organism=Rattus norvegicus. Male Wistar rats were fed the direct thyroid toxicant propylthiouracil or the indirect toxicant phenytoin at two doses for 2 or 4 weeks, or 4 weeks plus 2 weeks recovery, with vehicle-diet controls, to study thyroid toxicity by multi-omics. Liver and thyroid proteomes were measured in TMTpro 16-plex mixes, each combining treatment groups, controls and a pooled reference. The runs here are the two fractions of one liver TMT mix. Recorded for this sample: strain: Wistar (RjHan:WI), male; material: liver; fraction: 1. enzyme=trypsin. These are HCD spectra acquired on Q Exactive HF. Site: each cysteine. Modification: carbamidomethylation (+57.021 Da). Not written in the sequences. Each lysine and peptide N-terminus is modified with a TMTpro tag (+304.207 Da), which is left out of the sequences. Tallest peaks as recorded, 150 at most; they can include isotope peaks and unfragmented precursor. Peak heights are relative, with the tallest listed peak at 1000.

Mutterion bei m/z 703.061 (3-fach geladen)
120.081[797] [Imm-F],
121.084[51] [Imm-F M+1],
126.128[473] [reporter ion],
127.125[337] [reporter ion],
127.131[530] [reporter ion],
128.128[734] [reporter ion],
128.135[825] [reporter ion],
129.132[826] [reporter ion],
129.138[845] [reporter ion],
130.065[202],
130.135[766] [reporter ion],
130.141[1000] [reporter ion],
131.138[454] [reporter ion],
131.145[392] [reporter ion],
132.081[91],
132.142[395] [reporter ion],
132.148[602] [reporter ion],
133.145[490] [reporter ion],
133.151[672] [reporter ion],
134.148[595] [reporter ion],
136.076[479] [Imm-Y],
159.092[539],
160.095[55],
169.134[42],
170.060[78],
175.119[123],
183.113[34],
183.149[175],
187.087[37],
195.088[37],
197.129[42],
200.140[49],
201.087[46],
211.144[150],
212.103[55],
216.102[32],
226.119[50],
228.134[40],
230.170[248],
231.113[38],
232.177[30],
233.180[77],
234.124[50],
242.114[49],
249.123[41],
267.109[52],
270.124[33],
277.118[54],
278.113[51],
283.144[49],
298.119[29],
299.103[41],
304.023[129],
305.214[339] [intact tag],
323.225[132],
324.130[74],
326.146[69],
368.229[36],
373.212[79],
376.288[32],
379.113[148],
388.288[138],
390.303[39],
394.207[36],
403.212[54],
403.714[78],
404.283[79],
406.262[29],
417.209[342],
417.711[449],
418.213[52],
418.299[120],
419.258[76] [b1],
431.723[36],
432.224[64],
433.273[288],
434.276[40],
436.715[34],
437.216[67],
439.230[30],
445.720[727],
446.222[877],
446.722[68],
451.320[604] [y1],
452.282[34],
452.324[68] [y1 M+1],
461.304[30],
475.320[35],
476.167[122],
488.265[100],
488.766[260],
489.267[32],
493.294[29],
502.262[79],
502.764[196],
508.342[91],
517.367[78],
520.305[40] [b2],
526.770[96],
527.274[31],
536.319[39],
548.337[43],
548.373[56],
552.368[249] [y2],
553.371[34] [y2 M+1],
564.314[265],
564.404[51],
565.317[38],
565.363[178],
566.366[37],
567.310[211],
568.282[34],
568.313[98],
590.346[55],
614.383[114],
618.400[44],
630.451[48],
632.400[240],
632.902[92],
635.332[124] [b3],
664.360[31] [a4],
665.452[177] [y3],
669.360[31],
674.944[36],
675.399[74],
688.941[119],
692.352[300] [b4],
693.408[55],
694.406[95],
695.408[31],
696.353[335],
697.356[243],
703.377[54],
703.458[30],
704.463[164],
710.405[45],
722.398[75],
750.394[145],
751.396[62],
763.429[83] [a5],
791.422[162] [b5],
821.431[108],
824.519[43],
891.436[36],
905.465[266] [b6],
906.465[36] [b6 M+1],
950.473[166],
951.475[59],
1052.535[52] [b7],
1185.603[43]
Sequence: NTDGVNFYNILTK (very high, 99%)
Modifications: only the fixed ones; Calculated mass: 2106.1607 Da; Backbone bonds with an ion: 10 of 12; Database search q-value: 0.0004; Protein match: Retinoid-inducible serine carboxypeptidase (Scpep1, Q920A6); Residues: 263-275; Species: Rattus norvegicus; Observed mass: 2106.161 Da; Stretches of unproven order: Y8-I10